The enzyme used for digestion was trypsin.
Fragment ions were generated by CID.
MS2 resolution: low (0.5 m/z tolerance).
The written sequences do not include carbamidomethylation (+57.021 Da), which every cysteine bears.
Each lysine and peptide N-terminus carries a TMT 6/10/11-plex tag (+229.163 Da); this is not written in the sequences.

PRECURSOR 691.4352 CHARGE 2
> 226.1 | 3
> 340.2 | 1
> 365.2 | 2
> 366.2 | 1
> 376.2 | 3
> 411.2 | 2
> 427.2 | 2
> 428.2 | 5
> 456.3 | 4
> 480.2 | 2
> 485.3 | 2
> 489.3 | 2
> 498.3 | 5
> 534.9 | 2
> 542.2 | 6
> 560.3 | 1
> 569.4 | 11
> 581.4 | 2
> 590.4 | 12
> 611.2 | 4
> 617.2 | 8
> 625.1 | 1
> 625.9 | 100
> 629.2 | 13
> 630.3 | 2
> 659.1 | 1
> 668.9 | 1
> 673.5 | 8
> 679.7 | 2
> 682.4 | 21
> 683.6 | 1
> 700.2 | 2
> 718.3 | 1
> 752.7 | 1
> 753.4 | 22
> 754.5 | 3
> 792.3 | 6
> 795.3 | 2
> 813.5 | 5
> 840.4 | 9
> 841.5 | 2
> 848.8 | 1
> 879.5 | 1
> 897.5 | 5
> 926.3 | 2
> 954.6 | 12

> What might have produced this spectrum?
LIILASGGPQAL (prob. 0.99)

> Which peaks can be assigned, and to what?
485.3: y5 | 542.2: y6 | 629.2: y7 | 813.5: y9 | 456.3: b2 | 569.4: b3 | 753.4: b5 | 840.4: b6 | 897.5: b7 | 954.6: b8 | 411.2: y4-NH3 | 611.2: y7-H2O | 630.3: y7 isotope | 754.5: b5 isotope | 841.5: b6 isotope

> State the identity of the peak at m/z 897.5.
m/z 897.5 = b7; the first 7 residues (LIILASG), charge 1+.

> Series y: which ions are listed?
y5, y6, y7 and y9.